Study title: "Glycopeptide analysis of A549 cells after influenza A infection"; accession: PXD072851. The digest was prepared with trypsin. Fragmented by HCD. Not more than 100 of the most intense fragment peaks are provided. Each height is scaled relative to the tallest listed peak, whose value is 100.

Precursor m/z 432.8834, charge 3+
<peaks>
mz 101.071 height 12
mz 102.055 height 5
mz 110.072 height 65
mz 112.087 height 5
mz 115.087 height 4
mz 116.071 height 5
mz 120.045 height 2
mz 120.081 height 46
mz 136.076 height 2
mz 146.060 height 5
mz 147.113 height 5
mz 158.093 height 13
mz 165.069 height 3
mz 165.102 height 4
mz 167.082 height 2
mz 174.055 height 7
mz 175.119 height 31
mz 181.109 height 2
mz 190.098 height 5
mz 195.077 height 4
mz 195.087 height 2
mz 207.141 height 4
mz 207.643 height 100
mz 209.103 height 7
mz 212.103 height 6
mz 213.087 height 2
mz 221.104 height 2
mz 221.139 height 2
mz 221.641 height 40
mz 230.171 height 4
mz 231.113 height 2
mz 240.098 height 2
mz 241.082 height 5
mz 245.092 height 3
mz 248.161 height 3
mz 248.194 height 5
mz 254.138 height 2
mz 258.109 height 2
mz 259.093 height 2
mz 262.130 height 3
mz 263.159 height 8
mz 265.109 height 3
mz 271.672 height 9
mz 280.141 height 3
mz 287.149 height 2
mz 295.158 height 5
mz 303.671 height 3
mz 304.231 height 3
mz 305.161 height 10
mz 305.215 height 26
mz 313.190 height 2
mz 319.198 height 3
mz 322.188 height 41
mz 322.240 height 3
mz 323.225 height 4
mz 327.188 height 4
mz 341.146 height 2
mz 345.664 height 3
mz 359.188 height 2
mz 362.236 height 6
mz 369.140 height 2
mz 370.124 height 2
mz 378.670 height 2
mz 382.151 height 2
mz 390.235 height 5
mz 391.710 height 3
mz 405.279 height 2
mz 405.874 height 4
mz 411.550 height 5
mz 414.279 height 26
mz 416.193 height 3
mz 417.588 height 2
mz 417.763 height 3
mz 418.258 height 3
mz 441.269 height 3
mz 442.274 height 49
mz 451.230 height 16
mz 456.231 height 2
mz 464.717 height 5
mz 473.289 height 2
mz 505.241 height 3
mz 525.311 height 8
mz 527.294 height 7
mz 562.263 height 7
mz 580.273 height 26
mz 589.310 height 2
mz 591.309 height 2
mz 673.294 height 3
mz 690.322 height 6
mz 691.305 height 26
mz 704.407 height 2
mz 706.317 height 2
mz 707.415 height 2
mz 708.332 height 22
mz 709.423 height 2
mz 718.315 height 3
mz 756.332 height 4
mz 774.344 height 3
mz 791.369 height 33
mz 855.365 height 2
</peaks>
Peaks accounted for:
175.12: y1 +R
322.19: y2 +F
451.23: y3 +E
580.27: y4 +E
708.33: y5 +Q
855.37: y6 +M(ox)
442.27: b1 +(tmtpro)-H
221.64: b1 2+
589.31: b2 +M(ox)
295.16: b2 2+
359.19: b3 2+ +Q
158.09: y1-NH3
305.16: y2-NH3
562.26: y4-H2O
690.32: y5-H2O
691.31: y5-NH3
345.66: y5-H2O 2+
791.37: y6-CH4SO
525.31: b2-CH4SO
414.28: a1
411.55: prec-CH4SO 3+
240.10: int QE-H2O
241.08: int EE-H2O
258.11: int QE
259.09: int EE
101.07: imm(Q)
102.06: imm(E)
110.07: imm(H)
112.09: imm(R-NH3)
120.08: imm(F)
305.22: whole tag
Best hit: (tmtpro)-HM(ox)QEEFR
Assignment confidence: secure
Molecular formula: C49[13C]7H86N14[15N]2O17S; Calculated monoisotopic mass: 1295.6253 Da; Intensity explained: 62%; Cleavages seen: 6 of 6; Protein match: GPI ethanolamine phosphate transferase 3, catalytic subunit (PIGO, Q8TEQ8); Taxon: Homo sapiens; Order not fixed by the main ion series: none